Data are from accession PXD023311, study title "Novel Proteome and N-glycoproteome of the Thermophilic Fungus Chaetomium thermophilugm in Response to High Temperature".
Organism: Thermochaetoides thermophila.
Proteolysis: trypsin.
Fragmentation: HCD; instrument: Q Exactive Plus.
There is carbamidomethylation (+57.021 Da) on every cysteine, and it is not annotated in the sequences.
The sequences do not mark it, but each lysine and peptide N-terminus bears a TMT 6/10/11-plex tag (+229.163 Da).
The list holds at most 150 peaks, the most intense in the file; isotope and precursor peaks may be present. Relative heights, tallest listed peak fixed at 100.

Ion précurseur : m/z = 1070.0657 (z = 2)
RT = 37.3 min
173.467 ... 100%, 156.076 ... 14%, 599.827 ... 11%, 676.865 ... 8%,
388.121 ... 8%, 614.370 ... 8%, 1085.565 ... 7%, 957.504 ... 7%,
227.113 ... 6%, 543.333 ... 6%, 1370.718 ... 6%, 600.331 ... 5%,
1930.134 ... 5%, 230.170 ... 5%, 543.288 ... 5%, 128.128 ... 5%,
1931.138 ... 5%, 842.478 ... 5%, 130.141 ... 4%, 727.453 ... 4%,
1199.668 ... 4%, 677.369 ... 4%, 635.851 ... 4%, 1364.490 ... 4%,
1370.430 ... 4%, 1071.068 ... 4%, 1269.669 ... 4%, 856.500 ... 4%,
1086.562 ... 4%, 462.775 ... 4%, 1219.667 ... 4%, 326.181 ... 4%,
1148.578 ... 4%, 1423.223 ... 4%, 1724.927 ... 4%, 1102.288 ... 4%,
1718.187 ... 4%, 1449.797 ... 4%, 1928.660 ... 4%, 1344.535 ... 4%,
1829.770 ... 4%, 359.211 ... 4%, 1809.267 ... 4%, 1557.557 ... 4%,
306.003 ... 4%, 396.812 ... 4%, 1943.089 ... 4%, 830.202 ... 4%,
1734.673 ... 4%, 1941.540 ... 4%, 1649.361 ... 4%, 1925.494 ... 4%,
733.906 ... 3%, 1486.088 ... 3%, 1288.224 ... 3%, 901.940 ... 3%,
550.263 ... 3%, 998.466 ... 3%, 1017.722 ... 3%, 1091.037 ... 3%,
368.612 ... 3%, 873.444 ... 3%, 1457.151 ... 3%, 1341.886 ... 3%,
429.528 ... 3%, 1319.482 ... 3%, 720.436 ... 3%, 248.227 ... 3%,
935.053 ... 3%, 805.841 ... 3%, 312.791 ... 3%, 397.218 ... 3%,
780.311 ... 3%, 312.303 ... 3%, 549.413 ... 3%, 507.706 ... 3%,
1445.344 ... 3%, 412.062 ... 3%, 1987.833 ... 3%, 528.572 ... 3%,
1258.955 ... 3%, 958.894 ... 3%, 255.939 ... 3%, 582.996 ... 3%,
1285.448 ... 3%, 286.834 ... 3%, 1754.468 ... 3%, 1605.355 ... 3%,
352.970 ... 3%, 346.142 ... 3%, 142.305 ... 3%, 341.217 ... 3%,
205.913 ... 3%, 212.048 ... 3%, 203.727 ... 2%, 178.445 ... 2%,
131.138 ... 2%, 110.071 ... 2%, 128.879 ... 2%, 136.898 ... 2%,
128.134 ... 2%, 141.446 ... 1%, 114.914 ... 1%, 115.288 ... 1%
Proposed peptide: EIAALDDQLATLMQAVAH
Match probability: 0.99
PTMs: only the fixed ones | Chemical formula: C90[13C]4H156N23[15N]O30S | Calculated mass: 2138.1244 Da | Error: -3.6 ppm | Bonds covered: 12 of 17 | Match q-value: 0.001 | Protein match: DM2 domain-containing protein (CTHT_0007300, G0RYN3) | Residues: 428-445 | Taxon: Chaetomium thermophilum
Fragment annotation:
H immonium: 110.071
reporter ion: 128.128
reporter ion: 128.134
reporter ion: 130.141
reporter ion: 131.138
y1: 156.076
y2: 227.113
tag ion: 230.170
y3: 326.181
b1: 359.211
y4: 397.218
b3: 543.333
b4: 614.370
b5: 727.453
b6: 842.478
b7: 957.504
b8: 1085.565
b8 13C: 1086.562
b11: 1370.718